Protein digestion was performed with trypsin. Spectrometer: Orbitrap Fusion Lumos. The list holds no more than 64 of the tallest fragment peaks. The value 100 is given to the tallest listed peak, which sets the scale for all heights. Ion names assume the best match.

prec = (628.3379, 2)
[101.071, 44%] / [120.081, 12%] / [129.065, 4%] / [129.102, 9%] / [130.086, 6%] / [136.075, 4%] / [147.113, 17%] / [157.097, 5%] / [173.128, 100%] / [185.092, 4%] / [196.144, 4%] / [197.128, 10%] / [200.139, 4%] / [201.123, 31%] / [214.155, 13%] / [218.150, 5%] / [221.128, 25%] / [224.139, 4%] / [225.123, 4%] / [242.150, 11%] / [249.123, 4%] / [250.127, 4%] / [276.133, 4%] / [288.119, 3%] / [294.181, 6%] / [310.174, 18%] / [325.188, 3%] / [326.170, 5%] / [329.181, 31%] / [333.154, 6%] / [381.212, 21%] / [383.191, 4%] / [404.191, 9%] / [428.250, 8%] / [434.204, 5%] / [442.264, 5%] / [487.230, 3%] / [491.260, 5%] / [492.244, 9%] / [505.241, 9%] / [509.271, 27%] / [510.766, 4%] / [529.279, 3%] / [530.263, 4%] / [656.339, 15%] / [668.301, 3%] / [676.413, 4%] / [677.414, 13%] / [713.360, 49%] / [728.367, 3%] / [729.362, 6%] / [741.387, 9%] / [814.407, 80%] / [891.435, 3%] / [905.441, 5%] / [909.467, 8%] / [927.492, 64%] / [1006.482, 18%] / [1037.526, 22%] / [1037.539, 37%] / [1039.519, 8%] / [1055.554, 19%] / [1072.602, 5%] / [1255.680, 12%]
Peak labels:
y1 +K 147.113
y2 +Y 310.174
y3 +A 381.212
y4 +Q 509.271
y5 +F 656.339
y6 +G 713.360
y7 +T 814.407
y8 +L 927.492
y9 +Q 1055.554
b2 +SL 201.123
b3 +Q 329.181
b4 +L 442.264
y1-H2O 129.102
y1-NH3 130.086
y4-H2O 491.260
y4-NH3 492.244
y9-H2O 1037.539
a2 173.128
int. LQ-CO 214.155
int. LQ 242.150
int. FQ 276.133
int. GFQ 333.154
int. GFQA 404.191
int. TGFQ 434.204
imm Q 101.071
imm F 120.081
imm Y 136.075
Likeliest peptide: SLQLTGFQAYK - 99%
Elemental formula: C58H90N14O17 | Mass error: +0.3 ppm | Matched intensity: 72% | Residues whose order the peaks leave open: S1-L2